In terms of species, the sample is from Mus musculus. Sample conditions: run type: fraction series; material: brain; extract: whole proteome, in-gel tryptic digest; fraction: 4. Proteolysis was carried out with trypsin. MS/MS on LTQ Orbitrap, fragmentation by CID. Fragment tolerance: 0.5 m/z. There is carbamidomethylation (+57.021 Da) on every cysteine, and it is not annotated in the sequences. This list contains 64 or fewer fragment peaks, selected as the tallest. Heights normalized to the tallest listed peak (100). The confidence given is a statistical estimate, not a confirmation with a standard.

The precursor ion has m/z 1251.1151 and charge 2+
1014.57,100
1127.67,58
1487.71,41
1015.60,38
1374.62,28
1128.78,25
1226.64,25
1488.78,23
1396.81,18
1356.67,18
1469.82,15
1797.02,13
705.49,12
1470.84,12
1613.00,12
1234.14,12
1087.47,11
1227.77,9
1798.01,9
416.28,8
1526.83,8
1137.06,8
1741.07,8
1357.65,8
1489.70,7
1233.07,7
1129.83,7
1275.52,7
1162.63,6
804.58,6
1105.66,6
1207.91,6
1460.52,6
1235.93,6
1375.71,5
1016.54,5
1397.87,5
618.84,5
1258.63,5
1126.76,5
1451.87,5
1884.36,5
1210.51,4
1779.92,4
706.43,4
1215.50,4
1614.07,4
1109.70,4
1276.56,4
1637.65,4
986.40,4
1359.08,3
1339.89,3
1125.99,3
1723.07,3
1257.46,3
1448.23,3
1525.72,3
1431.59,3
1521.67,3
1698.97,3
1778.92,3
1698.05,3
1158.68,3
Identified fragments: y4 at 416.28, y7 at 705.49, y8 at 804.58, y10 at 1014.57, y11 at 1127.67, y12 at 1226.64, y13 at 1339.89, y14 at 1396.81, y15 at 1525.72, y16 at 1613.00, y18 at 1741.07, y23^2+ at 1137.06, b11 at 1105.66, b12 at 1162.63, b13 at 1275.52, b14 at 1374.62, b15 at 1487.71, b17 at 1698.05, b18 at 1797.02, y11-H2O at 1109.70, y18-H2O at 1723.07, b11-H2O at 1087.47, b13-H2O at 1257.46, b14-H2O at 1356.67, b15-H2O at 1469.82, b18-H2O at 1778.92, y7 isotope at 706.43, y10 isotope at 1015.60, y11 isotope at 1128.78, y12 isotope at 1227.77, b13 isotope at 1276.56, b14-H2O isotope at 1357.65, b14 isotope at 1375.71, y14 isotope at 1397.87, b15-H2O isotope at 1470.84, b15 isotope at 1488.78, y16 isotope at 1614.07, b17 isotope at 1698.97, b18 isotope at 1798.01
Top hit: VECVGSEGASEGIVLPLVSSN[Deamidated]SGPR - 90%
Chemical formula: C104H173N29O40S | Calculated mass: 2500.2115 Da | Explained intensity: 82% | Protein: Intercellular adhesion molecule 5 (Icam5, Q60625) | Residues the ladder does not order: V1-E2, C3-E7, G8-A9, P16-L17, S19-N21, S22-R25